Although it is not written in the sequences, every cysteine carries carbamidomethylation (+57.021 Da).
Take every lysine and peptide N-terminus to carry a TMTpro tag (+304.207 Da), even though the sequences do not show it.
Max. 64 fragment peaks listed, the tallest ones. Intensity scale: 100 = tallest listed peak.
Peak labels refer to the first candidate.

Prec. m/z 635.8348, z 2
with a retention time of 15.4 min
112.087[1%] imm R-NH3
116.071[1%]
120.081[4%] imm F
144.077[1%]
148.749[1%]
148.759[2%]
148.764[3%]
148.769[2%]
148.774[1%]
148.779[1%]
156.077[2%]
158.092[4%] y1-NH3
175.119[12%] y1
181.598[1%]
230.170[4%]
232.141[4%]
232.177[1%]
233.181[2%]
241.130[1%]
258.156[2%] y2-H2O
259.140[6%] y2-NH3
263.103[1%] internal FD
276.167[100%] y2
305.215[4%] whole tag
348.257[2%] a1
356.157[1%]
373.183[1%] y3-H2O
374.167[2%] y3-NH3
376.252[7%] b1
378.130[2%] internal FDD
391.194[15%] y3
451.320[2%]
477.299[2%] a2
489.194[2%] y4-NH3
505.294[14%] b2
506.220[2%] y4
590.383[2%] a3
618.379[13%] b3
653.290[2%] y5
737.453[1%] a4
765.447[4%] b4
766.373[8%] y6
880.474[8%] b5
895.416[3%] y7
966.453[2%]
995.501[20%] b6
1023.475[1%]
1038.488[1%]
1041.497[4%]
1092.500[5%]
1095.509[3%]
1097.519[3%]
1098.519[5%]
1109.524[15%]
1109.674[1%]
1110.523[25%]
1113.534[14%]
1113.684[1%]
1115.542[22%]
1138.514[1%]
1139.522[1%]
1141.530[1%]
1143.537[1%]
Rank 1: AELFDDTR
Estimated confidence: 99%
Other candidates: none
PTMs: only the fixed ones
Elemental formula: C49[13C]7H88N12[15N]2O19
Mass error: +1.9 ppm
Intensity explained: 64%
Cleavages seen: 7 of 7
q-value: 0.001
Observed mass: 1269.655 Da

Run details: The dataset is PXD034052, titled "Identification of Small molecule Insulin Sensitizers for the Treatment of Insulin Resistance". The material is from Mus musculus. Sample details: multiplex: pooled TMTpro-16plex channels of mixed experimental conditions. Protease used: trypsin. Spectra were recorded on Orbitrap Eclipse using HCD fragmentation.